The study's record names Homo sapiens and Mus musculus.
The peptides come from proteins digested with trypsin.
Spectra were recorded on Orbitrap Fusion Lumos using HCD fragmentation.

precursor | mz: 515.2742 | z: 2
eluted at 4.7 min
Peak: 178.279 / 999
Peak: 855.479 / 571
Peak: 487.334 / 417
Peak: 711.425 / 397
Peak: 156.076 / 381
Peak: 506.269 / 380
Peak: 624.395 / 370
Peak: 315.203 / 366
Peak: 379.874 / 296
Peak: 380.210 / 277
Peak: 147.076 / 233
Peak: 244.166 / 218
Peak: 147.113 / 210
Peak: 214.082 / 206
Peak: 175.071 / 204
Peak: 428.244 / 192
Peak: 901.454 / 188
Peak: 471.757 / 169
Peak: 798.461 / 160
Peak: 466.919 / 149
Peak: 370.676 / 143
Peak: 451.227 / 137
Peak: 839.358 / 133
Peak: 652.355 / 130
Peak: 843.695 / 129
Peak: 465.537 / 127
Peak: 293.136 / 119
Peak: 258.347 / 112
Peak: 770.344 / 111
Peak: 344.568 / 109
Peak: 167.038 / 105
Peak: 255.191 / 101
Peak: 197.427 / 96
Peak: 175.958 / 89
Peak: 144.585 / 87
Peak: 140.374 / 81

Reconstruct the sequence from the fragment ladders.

Charge 2+ and m/z 515.2742 put the neutral mass of the precursor at 1028.534 Da.

The y series goes from the C-terminus, and its starting value is water plus a proton (19.018):
y1 147.113: +128.095 = K
y ion 487.334: +340.221 = residues not identified by this step
y ion 624.395: +137.061 = H
y ion 711.425: +87.030 = S
y ion 798.461: +87.036 = S
y ion 855.479: +57.018 = G
From: last y ion; to: whole peptide (MH+); difference: 174.06 = perhaps S + S

Partial sequence: {174.06}GSSH{340.221}K.

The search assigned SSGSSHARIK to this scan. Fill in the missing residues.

SS accounts for the 174.06 gap (calc. 174.064).
ARI accounts for the 340.221 gap (calc. 340.222).
Calculated mass 1028.536 Da; observed 1028.534 Da.

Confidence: almost certain, 99%
Fragment ions:
- 147.113: y1
- 487.334: y4
- 624.395: y5
- 711.425: y6
- 798.461: y7
- 855.479: y8
- 428.244: y8++
- 471.757: y9++
- 175.071: b2
- 214.082: b3-H2O
- 147.076: a2
- 506.269: p-H2O++